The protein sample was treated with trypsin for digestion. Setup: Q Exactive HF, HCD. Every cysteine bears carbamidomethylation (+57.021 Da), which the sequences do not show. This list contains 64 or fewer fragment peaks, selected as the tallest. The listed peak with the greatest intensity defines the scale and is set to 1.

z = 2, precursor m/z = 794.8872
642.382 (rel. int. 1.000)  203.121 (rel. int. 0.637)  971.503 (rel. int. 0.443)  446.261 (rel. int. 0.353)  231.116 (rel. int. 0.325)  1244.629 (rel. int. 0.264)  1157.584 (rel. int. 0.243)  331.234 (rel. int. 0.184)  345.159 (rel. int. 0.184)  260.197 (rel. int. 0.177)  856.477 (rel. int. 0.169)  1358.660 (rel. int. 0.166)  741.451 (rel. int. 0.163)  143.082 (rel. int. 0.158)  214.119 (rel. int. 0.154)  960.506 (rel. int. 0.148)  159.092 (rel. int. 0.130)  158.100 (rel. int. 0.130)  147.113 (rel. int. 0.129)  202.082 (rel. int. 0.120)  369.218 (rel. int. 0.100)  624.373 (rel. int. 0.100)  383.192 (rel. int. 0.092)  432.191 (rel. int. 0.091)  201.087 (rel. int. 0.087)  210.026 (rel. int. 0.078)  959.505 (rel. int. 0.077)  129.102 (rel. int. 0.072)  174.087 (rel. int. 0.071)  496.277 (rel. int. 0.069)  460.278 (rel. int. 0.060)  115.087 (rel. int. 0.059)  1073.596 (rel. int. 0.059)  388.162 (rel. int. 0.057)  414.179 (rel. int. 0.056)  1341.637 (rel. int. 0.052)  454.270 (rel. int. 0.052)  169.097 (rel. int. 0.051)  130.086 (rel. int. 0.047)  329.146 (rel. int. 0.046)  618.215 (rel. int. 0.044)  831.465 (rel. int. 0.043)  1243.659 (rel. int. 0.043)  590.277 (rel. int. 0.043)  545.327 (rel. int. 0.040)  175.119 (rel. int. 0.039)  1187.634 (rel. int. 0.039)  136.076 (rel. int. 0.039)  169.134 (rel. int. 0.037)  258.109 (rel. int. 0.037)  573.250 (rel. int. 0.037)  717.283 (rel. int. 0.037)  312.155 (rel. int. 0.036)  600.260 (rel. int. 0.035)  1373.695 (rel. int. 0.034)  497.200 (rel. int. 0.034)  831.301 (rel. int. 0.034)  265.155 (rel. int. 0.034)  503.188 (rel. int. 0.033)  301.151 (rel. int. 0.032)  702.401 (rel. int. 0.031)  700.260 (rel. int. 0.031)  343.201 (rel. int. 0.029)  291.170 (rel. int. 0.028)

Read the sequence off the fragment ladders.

Neutral precursor mass: 1587.760 Da, from m/z 794.8872 at charge 2+.

From the C-terminus, the y series, with water plus one proton (19.018) as its origin:
y1 147.113: +128.095 = K
y2 260.197: +113.084 = L/I
y3 331.234: +71.037 = A
y4 446.261: +115.027 = perhaps D
y5 545.327: +99.066 = V
y6 642.382: +97.055 = P
y7 741.451: +99.069 = V
y8 856.477: +115.026 = D
y9 971.503: +115.026 = D
y10 1157.584: +186.081 = W
y12 1358.660: +201.076 = a gap that fits N + S (order open)
The gap from the last y ion to the whole peptide (MH+) is 230.11, which corresponds to a gap that fits E + T, or M + V (order open)

The b-ion series, read from the N-terminus, with a start of 1.007 (one proton):
b2 231.116: +230.109 = a gap that fits E + T, or M + V (order open)
b3 345.159: +114.043 = N
b4 432.191: +87.032 = S

What the steps support is [230.109]NSWDDVPV[115.027]ALK; they leave the rest open. Leu and Ile weigh the same, so both are written L.

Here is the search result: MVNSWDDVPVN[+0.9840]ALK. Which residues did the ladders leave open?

Gap 230.109 -> MV (230.109)
Gap 115.027 -> N[+0.9840] (115.027)
Peptide mass: 1587.760 Da (calculated).

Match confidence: 99%
Peak assignments:
129.10: y1-18
130.09: y1-17
147.11: y1
159.09: imm(W)
174.09: int. NS-28
202.08: int. NS
203.12: a2
214.12: int. VN
231.12: b2
260.20: y2
301.15: int. VNS
312.16: int. DVP
331.23: y3
345.16: b3
383.19: int. PVN[+0.9840]A
388.16: int. NSW
414.18: b4-18
432.19: b4
446.26: y4
496.28: int. PVN[+0.9840]AL
503.19: int. NSWD
545.33: y5
600.26: b5-18
642.38: y6
741.45: y7
831.30: b7-17
856.48: y8
971.50: y9
1157.58: y10
1341.64: y12-17
1358.66: y12